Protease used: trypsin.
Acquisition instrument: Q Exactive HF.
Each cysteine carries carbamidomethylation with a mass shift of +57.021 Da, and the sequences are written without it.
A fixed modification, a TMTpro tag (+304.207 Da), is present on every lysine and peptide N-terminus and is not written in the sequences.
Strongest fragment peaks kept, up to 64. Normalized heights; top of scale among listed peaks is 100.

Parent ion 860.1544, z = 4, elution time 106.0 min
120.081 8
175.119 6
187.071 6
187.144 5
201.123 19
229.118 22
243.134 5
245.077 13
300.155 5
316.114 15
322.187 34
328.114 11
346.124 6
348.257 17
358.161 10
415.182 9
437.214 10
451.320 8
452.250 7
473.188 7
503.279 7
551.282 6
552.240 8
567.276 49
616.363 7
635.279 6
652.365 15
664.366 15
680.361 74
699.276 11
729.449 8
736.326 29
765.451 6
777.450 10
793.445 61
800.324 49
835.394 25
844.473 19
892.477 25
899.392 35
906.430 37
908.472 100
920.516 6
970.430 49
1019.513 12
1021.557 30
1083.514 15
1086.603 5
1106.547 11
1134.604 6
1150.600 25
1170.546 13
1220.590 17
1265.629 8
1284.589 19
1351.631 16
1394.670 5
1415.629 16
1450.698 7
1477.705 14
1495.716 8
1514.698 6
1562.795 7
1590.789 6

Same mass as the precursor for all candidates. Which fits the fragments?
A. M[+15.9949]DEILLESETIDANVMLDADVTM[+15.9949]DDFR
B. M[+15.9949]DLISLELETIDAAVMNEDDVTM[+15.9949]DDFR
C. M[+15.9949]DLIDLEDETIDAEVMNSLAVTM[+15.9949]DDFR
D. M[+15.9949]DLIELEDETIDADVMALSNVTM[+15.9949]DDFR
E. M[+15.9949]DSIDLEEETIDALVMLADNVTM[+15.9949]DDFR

(C)

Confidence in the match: 0.99
Annotation: y1 (175.119), y2 (322.187), y3 (437.214), y4 (552.240), y5 (699.276), y6 (800.324), y7 (899.392), y8 (970.430), y9 (1083.514), y10 (1170.546), y11 (1284.589), y12 (1415.629), y13 (1514.698), b1 (452.250), b2 (567.276), b3 (680.361), b4 (793.445), b5 (908.472), b6 (1021.557), b7 (1150.600), b8 (1265.629), b9 (1394.670), b10 (1495.716), y5-64 (635.279), y6-64 (736.326), y7-64 (835.394), y8-64 (906.430), y9-64 (1019.513), y10-64 (1106.547), y11-64 (1220.590), y12-64 (1351.631), y13-64 (1450.698), b2-64 (503.279), b3-64 (616.363), b4-64 (729.449), b5-64 (844.473), b7-64 (1086.603), b10-18 (1477.705), b11-18 (1590.789), a3 (652.365), a4 (765.451), internal DA (187.071), internal SL (201.123), internal DL (229.118), internal LE (243.134), internal ED (245.077), internal IDA (300.155), internal DAE (316.114), internal DET-18 (328.114), internal DET (346.124), internal DLE (358.161), internal DAEV (415.182), internal DLED (473.188), F immonium (120.081)